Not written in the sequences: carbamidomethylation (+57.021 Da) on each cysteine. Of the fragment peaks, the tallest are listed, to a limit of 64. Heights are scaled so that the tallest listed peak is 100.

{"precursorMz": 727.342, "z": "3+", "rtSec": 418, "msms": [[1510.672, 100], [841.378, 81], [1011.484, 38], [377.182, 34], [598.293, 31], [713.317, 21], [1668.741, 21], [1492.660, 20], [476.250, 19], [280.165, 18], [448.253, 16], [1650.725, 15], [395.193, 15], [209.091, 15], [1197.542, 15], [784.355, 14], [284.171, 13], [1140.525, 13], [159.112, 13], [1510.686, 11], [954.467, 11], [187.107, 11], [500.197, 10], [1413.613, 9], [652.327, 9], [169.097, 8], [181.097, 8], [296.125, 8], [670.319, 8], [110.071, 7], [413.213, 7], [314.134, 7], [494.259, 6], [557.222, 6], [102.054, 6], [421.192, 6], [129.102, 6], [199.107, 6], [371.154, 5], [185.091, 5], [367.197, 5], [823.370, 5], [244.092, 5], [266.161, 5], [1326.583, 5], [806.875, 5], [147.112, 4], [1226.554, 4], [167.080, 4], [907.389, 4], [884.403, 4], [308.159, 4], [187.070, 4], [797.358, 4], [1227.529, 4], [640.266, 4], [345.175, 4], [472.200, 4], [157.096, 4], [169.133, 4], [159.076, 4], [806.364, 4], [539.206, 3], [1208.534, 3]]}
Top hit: EPVSVGTPSEGEGLGADGQEHK
How sure: 0.99
Molecular formula: C90H142N26O37 | Calculated mass: 2179.0029 Da | Matched intensity: 81% | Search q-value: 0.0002 | Residues whose order the peaks leave open: E1-S4, G18-Q19
Fragment annotation: a1 (102.054), imm. H (110.071), y1-H2O (129.102), y1 (147.112), int. VG (157.096), int. GT (159.076), int. VS-CO (159.112), int. PS-H2O (167.080), int. VS-H2O (169.097), int. PS (185.091), int. EG (187.070), int. VS (187.107), a2 (199.107), b2-H2O (209.091), int. GEG (244.092), y2-H2O (266.161), y2 (284.171), int. PSE-H2O (296.125), b3-H2O (308.159), int. PSE (314.134), int. SVGT (345.175), int. PSEG (371.154), b4-H2O (395.193), y3 (413.213), y8^2+ (421.192), b5-H2O (494.259), int. PSEGE (500.197), int. PSEGEG (557.222), y5 (598.293), b7-H2O (652.327), y6 (713.317), y7 (784.355), y16-H2O^2+ (797.358), y16^2+ (806.364), y8-H2O (823.370), y8 (841.378), y18^2+ (884.403), y9 (954.467), y10 (1011.484), y11 (1140.525), y12 (1197.542), b13-H2O (1208.534), b13 (1226.554), y13 (1326.583), y14 (1413.613), y15-H2O (1492.660), y15 (1510.672), y17-H2O (1650.725), y17 (1668.741)

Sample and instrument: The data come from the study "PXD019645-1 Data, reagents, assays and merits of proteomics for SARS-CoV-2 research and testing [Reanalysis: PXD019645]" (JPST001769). The proteins were cleaved with trypsin. Instrument = Orbitrap Fusion Lumos.